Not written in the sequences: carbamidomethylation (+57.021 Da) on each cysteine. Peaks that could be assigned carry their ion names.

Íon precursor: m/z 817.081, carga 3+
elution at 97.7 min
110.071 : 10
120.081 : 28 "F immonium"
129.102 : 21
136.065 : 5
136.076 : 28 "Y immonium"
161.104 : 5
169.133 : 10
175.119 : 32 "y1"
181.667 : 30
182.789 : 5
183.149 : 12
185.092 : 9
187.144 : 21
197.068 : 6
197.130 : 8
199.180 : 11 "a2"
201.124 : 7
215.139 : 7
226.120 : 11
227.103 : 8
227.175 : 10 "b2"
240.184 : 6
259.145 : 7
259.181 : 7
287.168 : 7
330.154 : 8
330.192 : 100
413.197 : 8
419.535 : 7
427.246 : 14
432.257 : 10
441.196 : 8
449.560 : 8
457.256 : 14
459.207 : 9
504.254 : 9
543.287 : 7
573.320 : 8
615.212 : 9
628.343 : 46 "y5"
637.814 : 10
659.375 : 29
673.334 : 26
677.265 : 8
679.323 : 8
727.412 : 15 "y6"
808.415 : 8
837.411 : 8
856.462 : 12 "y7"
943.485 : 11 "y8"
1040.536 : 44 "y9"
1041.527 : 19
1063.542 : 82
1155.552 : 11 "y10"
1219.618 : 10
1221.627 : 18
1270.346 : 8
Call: IIVAGSSAEYGFVDPSEVPINER
Est. probability: 90%
PTMs: none
Calculated mass: 2448.2173 Da
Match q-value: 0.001
Precursor neutral mass: 2448.221 Da

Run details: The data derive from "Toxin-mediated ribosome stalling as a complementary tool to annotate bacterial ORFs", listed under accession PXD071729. Organism(s): Mycobacterium tuberculosis H37Rv. The peptides come from proteins digested with trypsin. Instrument: Orbitrap Eclipse.